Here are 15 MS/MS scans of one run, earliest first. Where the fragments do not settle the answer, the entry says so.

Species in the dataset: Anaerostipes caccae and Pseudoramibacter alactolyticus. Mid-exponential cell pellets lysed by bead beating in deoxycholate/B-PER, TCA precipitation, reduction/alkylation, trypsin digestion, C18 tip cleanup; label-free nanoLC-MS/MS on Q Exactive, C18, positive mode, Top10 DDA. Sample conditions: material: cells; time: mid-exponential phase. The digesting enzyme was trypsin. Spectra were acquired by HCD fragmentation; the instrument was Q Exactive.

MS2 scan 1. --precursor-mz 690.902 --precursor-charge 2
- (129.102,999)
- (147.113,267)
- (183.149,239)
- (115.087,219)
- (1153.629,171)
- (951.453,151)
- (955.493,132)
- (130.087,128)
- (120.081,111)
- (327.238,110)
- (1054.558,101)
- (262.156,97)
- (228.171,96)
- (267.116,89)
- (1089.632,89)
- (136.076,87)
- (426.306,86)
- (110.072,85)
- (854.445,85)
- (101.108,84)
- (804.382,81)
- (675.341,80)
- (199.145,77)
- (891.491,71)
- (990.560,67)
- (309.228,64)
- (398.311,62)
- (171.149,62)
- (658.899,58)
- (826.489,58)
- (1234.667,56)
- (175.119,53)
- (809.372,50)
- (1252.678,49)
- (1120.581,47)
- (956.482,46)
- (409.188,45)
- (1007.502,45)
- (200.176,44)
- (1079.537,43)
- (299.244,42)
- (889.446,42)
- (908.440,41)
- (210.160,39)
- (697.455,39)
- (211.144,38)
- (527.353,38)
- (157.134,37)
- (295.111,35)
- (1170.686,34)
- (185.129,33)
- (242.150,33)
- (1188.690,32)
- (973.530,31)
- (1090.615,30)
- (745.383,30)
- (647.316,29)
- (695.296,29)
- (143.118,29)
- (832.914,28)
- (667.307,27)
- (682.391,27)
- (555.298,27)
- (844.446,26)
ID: unknown

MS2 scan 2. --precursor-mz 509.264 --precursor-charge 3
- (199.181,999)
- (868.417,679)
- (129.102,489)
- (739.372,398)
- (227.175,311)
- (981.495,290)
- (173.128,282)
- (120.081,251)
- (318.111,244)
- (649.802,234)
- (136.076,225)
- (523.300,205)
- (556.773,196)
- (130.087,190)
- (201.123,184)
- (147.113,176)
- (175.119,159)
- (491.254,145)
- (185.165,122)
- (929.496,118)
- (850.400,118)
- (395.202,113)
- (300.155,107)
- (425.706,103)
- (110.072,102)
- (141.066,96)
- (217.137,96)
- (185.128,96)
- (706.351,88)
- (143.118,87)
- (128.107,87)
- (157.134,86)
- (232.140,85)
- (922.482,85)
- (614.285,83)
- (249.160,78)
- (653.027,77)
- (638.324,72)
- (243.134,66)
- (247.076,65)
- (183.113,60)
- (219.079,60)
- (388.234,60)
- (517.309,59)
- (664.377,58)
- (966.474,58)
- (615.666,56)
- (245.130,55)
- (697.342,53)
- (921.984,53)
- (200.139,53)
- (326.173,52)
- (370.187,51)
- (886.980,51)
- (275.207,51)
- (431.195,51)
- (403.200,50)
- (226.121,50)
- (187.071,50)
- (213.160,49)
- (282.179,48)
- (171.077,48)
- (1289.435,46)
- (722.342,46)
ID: LLADMIETDKYGR isolated at M+1 (confidence 99%)
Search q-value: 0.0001
Annotated peaks: 175.119 -> y1, 232.140 -> y2, 395.202 -> y3, 523.300 -> y4, 638.324 -> y5, 739.372 -> y6, 370.187 -> y6++, 868.417 -> y7, 981.495 -> y8, 491.254 -> y8++, 556.773 -> y9++, 614.285 -> y10++, 649.802 -> y11++, 706.351 -> y12++, 227.175 -> b2, 722.342 -> y6-NH3, 850.400 -> y7-H2O, 425.706 -> y7-H2O++, 697.342 -> y12-H2O++, 199.181 -> a2, 157.134 -> int. LA-CO, 185.128 -> int. LA, 187.071 -> int. AD, 217.137 -> int. MI-CO, 219.079 -> int. DM-CO, 243.134 -> int. IE, 245.130 -> int. MI, 247.076 -> int. DM, 300.155 -> int. LAD, 318.111 -> int. ADM, 431.195 -> int. LADM, 136.076 -> imm. Y

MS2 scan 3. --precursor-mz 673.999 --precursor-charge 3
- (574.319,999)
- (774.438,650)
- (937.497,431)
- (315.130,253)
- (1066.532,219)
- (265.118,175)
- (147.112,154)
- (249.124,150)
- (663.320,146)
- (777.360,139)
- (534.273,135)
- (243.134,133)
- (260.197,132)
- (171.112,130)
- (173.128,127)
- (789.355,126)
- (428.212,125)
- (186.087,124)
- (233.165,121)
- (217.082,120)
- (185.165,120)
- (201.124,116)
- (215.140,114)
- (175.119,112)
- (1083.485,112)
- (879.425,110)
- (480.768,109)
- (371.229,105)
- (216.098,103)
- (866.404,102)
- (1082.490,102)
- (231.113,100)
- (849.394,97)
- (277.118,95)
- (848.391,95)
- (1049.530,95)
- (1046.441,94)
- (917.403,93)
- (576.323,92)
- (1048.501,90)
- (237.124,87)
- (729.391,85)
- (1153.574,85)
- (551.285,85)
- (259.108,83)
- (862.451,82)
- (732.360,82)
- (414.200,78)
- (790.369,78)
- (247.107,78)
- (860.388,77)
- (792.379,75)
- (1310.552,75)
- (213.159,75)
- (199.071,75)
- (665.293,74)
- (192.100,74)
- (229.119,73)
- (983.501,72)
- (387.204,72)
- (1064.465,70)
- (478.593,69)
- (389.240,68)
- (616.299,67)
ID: EFKFENASEYTVGQEIK isolated at M+1 (confidence 99%)
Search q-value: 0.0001
Annotated peaks: 147.112 -> y1, 260.197 -> y2, 389.240 -> y3, 574.319 -> y5, 774.438 -> y7, 937.497 -> y8, 1066.532 -> y9, 1153.574 -> y10, 277.118 -> b2, 866.404 -> b7, 371.229 -> y3-H2O, 259.108 -> b2-H2O, 387.204 -> b3-H2O, 534.273 -> b4-H2O, 663.320 -> b5-H2O, 777.360 -> b6-H2O, 848.391 -> b7-H2O, 1064.465 -> b9-H2O, 249.124 -> a2, 173.128 -> int. TV-CO, 186.087 -> int. NA, 199.071 -> int. SE-H2O, 201.124 -> int. TV, 215.140 -> int. EI-CO, 217.082 -> int. SE, 237.124 -> int. YT-CO, 243.134 -> int. EI, 247.107 -> int. YT-H2O, 265.118 -> int. YT, 315.130 -> int. ENA, 414.200 -> int. VGQE, 428.212 -> int. GQEI, 849.394 -> b7-H2O iso1

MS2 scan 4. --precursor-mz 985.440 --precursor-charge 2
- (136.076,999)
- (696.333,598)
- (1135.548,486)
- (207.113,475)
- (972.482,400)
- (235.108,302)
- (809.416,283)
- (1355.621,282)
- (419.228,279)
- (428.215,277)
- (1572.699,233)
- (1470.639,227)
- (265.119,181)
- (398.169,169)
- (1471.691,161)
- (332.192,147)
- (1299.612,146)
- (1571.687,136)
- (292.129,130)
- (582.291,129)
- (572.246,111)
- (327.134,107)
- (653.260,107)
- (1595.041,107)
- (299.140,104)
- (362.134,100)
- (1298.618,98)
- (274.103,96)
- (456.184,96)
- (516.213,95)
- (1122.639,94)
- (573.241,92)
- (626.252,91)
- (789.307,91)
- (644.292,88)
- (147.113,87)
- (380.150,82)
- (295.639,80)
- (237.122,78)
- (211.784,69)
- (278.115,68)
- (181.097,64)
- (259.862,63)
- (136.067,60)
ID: AYYTDGYYYINYSGQK isolated at M+1 (confidence 99%)
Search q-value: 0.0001
Annotated peaks: 147.113 -> y1, 332.192 -> y3, 419.228 -> y4, 582.291 -> y5, 696.333 -> y6, 809.416 -> y7, 972.482 -> y8, 1135.548 -> y9, 1298.618 -> y10, 1355.621 -> y11, 1470.639 -> y12, 1571.687 -> y13, 235.108 -> b2, 398.169 -> b3, 653.260 -> b6-H2O, 207.113 -> a2, 237.122 -> int. YT-CO, 265.119 -> int. YT, 274.103 -> int. TDG, 278.115 -> int. NY, 299.140 -> int. YY-CO, 327.134 -> int. YY, 136.076 -> imm. Y, 1299.612 -> y10 iso1, 1572.699 -> y13 iso1

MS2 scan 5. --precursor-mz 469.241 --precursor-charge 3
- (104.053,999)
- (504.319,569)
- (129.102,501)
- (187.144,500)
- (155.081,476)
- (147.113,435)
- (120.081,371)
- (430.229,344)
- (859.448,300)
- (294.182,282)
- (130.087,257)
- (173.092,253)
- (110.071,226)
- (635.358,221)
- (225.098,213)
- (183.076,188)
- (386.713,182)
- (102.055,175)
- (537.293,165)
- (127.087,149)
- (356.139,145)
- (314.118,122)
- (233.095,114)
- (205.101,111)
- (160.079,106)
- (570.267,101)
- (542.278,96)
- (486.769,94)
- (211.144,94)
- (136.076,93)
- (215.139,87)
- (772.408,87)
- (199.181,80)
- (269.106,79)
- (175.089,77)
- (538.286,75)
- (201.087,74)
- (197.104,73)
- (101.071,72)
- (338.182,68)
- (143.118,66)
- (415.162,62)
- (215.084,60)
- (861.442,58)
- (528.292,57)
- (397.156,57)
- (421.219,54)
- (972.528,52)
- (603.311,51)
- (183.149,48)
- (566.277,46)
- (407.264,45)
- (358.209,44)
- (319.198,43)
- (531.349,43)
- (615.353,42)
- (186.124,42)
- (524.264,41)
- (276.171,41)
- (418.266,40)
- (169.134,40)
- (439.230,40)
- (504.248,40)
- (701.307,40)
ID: EAMTISHMPLFK isolated at M+1 (confidence 99%)
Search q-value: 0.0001
Annotated peaks: 147.113 -> y1, 294.182 -> y2, 407.264 -> y3, 504.319 -> y4, 635.358 -> y5, 772.408 -> y6, 386.713 -> y6++, 859.448 -> y7, 430.229 -> y7++, 972.528 -> y8, 486.769 -> y8++, 537.293 -> y9++, 201.087 -> b2, 129.102 -> y1-H2O, 130.087 -> y1-NH3, 276.171 -> y2-H2O, 421.219 -> y7-H2O++, 528.292 -> y9-H2O++, 183.076 -> b2-H2O, 314.118 -> b3-H2O, 415.162 -> b4-H2O, 102.055 -> a1, 173.092 -> a2, 183.149 -> int. PL-CO, 187.144 -> int. TI-CO, 197.104 -> int. SH-CO, 205.101 -> int. MT-CO, 211.144 -> int. PL, 215.084 -> int. MT-H2O, 215.139 -> int. TI, 225.098 -> int. SH, 233.095 -> int. MT, 269.106 -> int. HM, 338.182 -> int. ISH, 356.139 -> int. SHM, 358.209 -> int. PLF, 439.230 -> int. TISH, 104.053 -> imm. M, 110.071 -> imm. H, 120.081 -> imm. F

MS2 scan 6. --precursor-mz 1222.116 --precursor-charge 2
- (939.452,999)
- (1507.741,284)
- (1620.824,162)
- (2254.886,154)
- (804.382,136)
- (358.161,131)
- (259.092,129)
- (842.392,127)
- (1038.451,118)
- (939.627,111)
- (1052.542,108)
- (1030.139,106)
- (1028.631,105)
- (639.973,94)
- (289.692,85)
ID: EEVISTYIGNNVAIPHGIDGSEK isolated at M+1 (confidence 90%)
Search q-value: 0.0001
Annotated peaks: 842.392 -> y8, 939.452 -> y9, 1052.542 -> y10, 1507.741 -> y15, 1620.824 -> y16, 259.092 -> b2, 358.161 -> b3, 804.382 -> b7-H2O

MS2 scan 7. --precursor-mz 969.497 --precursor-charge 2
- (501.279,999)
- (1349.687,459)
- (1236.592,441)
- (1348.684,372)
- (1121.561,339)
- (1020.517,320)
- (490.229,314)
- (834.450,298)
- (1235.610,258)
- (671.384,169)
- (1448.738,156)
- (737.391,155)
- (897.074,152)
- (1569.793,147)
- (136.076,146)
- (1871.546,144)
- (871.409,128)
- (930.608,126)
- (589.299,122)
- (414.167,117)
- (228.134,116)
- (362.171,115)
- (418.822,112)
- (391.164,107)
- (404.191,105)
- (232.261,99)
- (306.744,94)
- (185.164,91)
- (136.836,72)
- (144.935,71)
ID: VFDQVLNTADYGIPQTR isolated at M+1 (confidence 95%); VFDQVLN[Deamidated]TADYGIPQTR (confidence 5%)
Either deamidation, or the instrument picked a heavier isotope.
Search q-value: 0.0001
Annotated peaks for the leading candidate: 501.279 -> y4, 671.384 -> y6, 834.450 -> y7, 1020.517 -> y9, 1121.561 -> y10, 1235.610 -> y11, 1348.684 -> y12, 362.171 -> b3, 490.229 -> b4, 589.299 -> b5, 228.134 -> int. QV, 391.164 -> int. FDQ, 136.076 -> imm. Y, 1349.687 -> y12 iso1

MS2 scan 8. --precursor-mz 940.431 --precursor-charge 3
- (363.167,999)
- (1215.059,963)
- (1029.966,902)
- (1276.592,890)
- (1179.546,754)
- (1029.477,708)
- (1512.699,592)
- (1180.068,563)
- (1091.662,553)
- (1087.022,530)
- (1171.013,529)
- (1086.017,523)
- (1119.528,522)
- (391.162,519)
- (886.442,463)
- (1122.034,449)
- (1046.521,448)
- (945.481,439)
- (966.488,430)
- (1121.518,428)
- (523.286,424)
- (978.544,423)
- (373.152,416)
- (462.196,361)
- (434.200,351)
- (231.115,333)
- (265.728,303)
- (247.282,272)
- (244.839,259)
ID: AN[Deamidated]GFADALSDTNQHVDESWVHTFQK isolated at M+1 (confidence 90%)
Annotated peaks: 523.286 -> y4, 945.481 -> y7, 1276.592 -> y10, 1512.699 -> y12, 1029.477 -> y17++, 1086.017 -> y18++, 1121.518 -> y19++, 391.162 -> b4, 462.196 -> b5, 373.152 -> b4-H2O, 363.167 -> a4, 434.200 -> a5

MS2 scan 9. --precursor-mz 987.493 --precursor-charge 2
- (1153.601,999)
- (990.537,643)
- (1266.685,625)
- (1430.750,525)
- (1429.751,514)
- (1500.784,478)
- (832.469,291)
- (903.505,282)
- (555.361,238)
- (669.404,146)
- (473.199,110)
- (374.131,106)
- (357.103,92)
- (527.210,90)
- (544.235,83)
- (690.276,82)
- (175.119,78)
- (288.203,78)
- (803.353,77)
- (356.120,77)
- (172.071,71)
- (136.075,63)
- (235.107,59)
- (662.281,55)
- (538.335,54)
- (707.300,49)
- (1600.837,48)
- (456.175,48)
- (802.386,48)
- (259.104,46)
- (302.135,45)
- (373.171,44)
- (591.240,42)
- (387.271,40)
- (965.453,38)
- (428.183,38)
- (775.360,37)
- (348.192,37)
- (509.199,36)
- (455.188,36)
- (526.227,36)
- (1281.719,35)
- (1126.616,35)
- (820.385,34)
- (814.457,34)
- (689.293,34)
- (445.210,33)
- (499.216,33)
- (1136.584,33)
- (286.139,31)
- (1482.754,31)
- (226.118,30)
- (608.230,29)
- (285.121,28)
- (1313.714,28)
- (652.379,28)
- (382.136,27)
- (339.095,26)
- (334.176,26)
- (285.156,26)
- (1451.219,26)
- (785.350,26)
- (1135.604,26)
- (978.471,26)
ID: GNSDVAYLYSAYNPAVLR isolated at M+1 (confidence 99%)
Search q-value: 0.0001
Annotated peaks: 175.119 -> y1, 288.203 -> y2, 387.271 -> y3, 555.361 -> y5, 669.404 -> y6, 832.469 -> y7, 903.505 -> y8, 990.537 -> y9, 1153.601 -> y10, 1266.685 -> y11, 1429.751 -> y12, 1500.784 -> y13, 172.071 -> b2, 259.104 -> b3, 374.131 -> b4, 473.199 -> b5, 544.235 -> b6, 707.300 -> b7, 820.385 -> b8, 538.335 -> y5-NH3, 652.379 -> y6-NH3, 1136.584 -> y10-NH3, 356.120 -> b4-H2O, 357.103 -> b4-NH3, 455.188 -> b5-H2O, 456.175 -> b5-NH3, 526.227 -> b6-H2O, 527.210 -> b6-NH3, 689.293 -> b7-H2O, 690.276 -> b7-NH3, 803.353 -> b8-NH3, 978.471 -> p-NH3++, 235.107 -> int. AY, 286.139 -> int. DVA, 302.135 -> int. SDV, 334.176 -> int. VAY, 348.192 -> int. AYL, 373.171 -> int. SDVA, 136.075 -> imm. Y, 1430.750 -> y12 iso1

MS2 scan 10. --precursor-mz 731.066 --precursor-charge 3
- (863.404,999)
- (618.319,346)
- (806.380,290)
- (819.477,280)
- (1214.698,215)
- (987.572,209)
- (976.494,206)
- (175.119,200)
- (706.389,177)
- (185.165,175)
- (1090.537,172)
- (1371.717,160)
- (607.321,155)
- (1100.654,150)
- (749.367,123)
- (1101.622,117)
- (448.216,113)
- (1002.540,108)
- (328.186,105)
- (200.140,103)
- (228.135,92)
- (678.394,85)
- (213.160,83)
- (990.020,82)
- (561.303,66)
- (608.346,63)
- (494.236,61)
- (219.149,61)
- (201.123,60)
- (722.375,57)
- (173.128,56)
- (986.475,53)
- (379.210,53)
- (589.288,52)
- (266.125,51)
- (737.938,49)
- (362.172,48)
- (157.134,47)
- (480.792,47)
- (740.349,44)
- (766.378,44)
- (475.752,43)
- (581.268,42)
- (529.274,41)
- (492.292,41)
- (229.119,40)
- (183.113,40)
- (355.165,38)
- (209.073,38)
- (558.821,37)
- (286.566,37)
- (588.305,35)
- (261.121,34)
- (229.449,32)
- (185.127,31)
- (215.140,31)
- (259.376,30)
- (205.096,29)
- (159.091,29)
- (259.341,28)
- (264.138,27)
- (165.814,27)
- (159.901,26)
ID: IVDLGAHIPAINIGGMGISGER isolated at M+1 (confidence 99%)
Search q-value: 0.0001
Annotated peaks: 175.119 -> y1, 448.216 -> y4, 561.303 -> y5, 618.319 -> y6, 749.367 -> y7, 806.380 -> y8, 863.404 -> y9, 976.494 -> y10, 1090.537 -> y11, 1371.717 -> y14, 213.160 -> b2, 328.186 -> b3, 706.389 -> b7, 819.477 -> b8, 987.572 -> b10, 1100.654 -> b11, 1214.698 -> b12, 185.165 -> a2, 678.394 -> a7, 173.128 -> int. IS-CO, 183.113 -> int. IS-H2O, 200.140 -> int. IN-CO, 201.123 -> int. IS, 228.135 -> int. IN, 229.119 -> int. DL, 266.125 -> int. GAH, 379.210 -> int. LGAH

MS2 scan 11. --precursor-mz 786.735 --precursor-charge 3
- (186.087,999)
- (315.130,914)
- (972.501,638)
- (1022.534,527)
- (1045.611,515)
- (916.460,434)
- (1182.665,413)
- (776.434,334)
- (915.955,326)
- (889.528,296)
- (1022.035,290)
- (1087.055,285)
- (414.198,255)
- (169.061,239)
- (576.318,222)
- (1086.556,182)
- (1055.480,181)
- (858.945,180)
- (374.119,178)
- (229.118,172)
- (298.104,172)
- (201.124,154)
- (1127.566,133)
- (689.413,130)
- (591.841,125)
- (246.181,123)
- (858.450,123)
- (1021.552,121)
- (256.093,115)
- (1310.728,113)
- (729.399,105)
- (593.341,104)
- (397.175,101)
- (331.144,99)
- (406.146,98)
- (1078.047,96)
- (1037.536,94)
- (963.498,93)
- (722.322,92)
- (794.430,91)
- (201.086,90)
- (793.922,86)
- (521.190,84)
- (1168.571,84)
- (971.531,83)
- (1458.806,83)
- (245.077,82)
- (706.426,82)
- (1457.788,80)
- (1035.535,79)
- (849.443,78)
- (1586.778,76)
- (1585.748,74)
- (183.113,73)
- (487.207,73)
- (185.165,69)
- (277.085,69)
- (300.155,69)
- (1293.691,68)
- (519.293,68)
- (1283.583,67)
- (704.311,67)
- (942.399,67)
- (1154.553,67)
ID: NAEVIDEEFQHGVISLGC[Carbamidomethyl]LVK isolated at M+1 (confidence 99%)
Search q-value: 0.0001
Annotated peaks: 246.181 -> y2, 519.293 -> y4, 576.318 -> y5, 776.434 -> y7, 889.528 -> y8, 1045.611 -> y10, 1182.665 -> y11, 591.841 -> y11++, 1310.728 -> y12, 1457.788 -> y13, 729.399 -> y13++, 793.922 -> y14++, 858.450 -> y15++, 915.955 -> y16++, 972.501 -> y17++, 1022.035 -> y18++, 1086.556 -> y19++, 186.087 -> b2, 315.130 -> b3, 414.198 -> b4, 1293.691 -> y12-NH3, 849.443 -> y15-H2O++, 963.498 -> y17-H2O++, 1078.047 -> y19-NH3++, 169.061 -> b2-NH3, 298.104 -> b3-NH3, 397.175 -> b4-NH3, 183.113 -> int. IS-H2O, 201.086 -> int. AE, 201.124 -> int. IS, 229.118 -> int. EV, 245.077 -> int. DE, 300.155 -> int. AEV, 331.144 -> int. LGC[Carbamidomethyl], 374.119 -> int. DEE, 487.207 -> int. IDEE, 521.190 -> int. DEEF, 794.430 -> y14++ iso1, 858.945 -> y15++ iso1, 916.460 -> y16++ iso1, 1022.534 -> y18++ iso1, 1087.055 -> y19++ iso1

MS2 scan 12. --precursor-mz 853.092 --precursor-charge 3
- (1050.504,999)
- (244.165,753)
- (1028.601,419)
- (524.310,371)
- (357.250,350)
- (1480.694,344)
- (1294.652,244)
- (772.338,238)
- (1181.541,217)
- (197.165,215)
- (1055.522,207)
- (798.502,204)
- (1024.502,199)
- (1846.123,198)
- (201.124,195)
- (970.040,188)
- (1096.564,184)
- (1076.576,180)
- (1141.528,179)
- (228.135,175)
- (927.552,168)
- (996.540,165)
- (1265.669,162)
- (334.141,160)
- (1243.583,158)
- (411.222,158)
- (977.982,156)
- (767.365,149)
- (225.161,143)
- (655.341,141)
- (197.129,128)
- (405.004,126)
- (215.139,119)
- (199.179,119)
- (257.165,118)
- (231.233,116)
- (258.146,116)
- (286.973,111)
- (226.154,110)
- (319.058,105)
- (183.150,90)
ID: FADFGAYLNDEEGVTEQSILLPK isolated at M+1 (confidence 90%)
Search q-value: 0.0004
Annotated peaks: 244.165 -> y2, 357.250 -> y3, 798.502 -> y7, 927.552 -> y8, 1028.601 -> y9, 334.141 -> b3, 772.338 -> b7, 226.154 -> y2-H2O, 258.146 -> int. GVT

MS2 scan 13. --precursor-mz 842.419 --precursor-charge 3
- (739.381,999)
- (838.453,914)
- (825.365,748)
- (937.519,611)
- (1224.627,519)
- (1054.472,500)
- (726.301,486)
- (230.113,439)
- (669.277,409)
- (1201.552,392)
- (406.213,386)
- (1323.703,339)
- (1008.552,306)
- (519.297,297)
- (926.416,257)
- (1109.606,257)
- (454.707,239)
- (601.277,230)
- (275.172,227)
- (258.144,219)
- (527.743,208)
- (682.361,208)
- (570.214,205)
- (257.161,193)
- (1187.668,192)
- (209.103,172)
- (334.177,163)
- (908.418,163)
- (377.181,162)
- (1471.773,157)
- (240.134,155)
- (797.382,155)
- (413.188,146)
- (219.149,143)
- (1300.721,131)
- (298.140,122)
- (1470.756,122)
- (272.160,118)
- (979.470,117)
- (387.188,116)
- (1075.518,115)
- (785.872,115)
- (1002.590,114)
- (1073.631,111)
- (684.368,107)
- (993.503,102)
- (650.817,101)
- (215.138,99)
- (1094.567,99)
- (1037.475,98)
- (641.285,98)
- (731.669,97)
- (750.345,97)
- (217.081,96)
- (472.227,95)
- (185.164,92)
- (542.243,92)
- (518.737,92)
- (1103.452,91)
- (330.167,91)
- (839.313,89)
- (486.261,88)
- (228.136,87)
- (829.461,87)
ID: AHC[Carbamidomethyl]SNVGVTQFVDTAVVGYLMQK isolated at M+1 (confidence 99%)
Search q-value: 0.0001
Annotated peaks: 275.172 -> y2, 406.213 -> y3, 519.297 -> y4, 682.361 -> y5, 739.381 -> y6, 838.453 -> y7, 937.519 -> y8, 1008.552 -> y9, 1109.606 -> y10, 1224.627 -> y11, 1323.703 -> y12, 1470.756 -> y13, 209.103 -> b2, 570.214 -> b5, 669.277 -> b6, 726.301 -> b7, 825.365 -> b8, 413.188 -> b8++, 926.416 -> b9, 1054.472 -> b10, 527.743 -> b10++, 1201.552 -> b11, 601.277 -> b11++, 650.817 -> b12++, 257.161 -> y2-H2O, 258.144 -> y2-NH3, 454.707 -> b9-H2O++, 518.737 -> b10-H2O++, 641.285 -> a6, 217.081 -> int. DT, 230.113 -> int. TQ, 272.160 -> int. TAV, 334.177 -> int. GYL, 377.181 -> int. TQF, 387.188 -> int. VDTA

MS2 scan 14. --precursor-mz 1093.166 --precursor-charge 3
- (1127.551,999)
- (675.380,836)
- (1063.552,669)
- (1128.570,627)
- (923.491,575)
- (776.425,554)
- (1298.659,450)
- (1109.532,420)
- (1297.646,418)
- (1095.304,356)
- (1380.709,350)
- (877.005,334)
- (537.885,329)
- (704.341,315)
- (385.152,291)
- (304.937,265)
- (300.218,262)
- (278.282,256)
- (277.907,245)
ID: EGQGPAWSN[Deamidated]SLFEDNAEFGLGM[Oxidation]FTGQTTLR (confidence 25%); EGQGPAWSNSLFEDN[Deamidated]AEFGLGM[Oxidation]FTGQTTLR (confidence 25%); EGQ[Deamidated]GPAWSNSLFEDNAEFGLGM[Oxidation]FTGQTTLR (confidence 5%); EGQGPAWSNSLFEDNAEFGLGM[Oxidation]FTGQTTLR isolated at M+1 (confidence 5%); something else (confidence 40%)
Either deamidation, or the instrument picked a heavier isotope.
Annotated peaks for the leading candidate: 675.380 -> y6, 776.425 -> y7, 923.491 -> y8, 1127.551 -> y10, 1297.646 -> y12, 1063.552 -> y10-CH4SO, 1109.532 -> y10-H2O, 1298.659 -> y12 iso1

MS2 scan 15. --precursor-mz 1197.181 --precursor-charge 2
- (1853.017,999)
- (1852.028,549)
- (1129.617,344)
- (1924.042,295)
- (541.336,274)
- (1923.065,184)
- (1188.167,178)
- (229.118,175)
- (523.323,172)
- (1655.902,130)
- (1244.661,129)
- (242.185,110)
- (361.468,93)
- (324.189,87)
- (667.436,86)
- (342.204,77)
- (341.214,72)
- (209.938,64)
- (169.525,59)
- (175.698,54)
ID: EVLKAPVAQVLDGGLSVIIDEAR isolated at M+1 (confidence 90%)
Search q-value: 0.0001
Annotated peaks: 1129.617 -> y11, 1244.661 -> y12, 1655.902 -> y16, 1852.028 -> y18, 1923.065 -> y19, 229.118 -> b2, 342.204 -> b3, 541.336 -> b5, 324.189 -> b3-H2O, 523.323 -> b5-H2O, 1188.167 -> p-NH3++, 1853.017 -> y18 iso1